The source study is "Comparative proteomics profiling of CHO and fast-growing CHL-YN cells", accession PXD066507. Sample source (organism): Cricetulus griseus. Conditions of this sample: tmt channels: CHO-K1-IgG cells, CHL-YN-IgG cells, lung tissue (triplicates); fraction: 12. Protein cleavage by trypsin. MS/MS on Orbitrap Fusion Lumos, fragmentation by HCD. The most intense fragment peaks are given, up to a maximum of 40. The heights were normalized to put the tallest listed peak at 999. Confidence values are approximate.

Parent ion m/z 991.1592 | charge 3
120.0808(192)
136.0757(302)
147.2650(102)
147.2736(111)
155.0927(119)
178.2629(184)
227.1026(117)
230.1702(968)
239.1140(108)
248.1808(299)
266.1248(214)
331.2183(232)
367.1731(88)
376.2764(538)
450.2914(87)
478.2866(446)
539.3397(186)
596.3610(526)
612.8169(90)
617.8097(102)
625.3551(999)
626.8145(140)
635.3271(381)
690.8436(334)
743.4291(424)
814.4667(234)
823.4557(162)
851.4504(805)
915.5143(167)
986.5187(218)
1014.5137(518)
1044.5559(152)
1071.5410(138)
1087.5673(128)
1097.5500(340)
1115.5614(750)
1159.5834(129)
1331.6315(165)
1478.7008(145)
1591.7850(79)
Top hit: [TMT6plex]-TFFPEYTHQLFGDDETAFGYK[TMT6plex] - near certain, 99%
Theoretical neutral mass: 2970.4482 Da | Share of listed intensity explained: 88% | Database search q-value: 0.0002 | Source protein: Histone acetyltransferase type B catalytic subunit (Hat1, A0A8C2LIU2) | Position in protein: 50-70 | Protein's organism: Cricetulus griseus | Neutral mass: 2970.456 Da | Order not shown by the fragments: P4-E5, G12-D13
Fragment matches:
m/z 120.0808: immonium F
m/z 136.0757: immonium Y
m/z 227.1026: int. PE
m/z 230.1702: cleaved tag
m/z 239.1140: int. TH
m/z 266.1248: int. HQ
m/z 331.2183: b1
m/z 367.1731: int. THQ
m/z 376.2764: y1
m/z 450.2914: a2
m/z 478.2866: b2
m/z 539.3397: y2
m/z 596.3610: y3
m/z 617.8097: b8-H2O(2+)
m/z 625.3551: b3
m/z 626.8145: b8(2+)
m/z 690.8436: b9(2+)
m/z 743.4291: y4
m/z 814.4667: y5
m/z 823.4557: a5
m/z 851.4504: b5
m/z 915.5143: y6
m/z 986.5187: a6
m/z 1014.5137: b6
m/z 1044.5559: y7
m/z 1087.5673: a7
m/z 1097.5500: b7-H2O
m/z 1115.5614: b7
m/z 1159.5834: y8
m/z 1331.6315: y10
m/z 1478.7008: y11
m/z 1591.7850: y12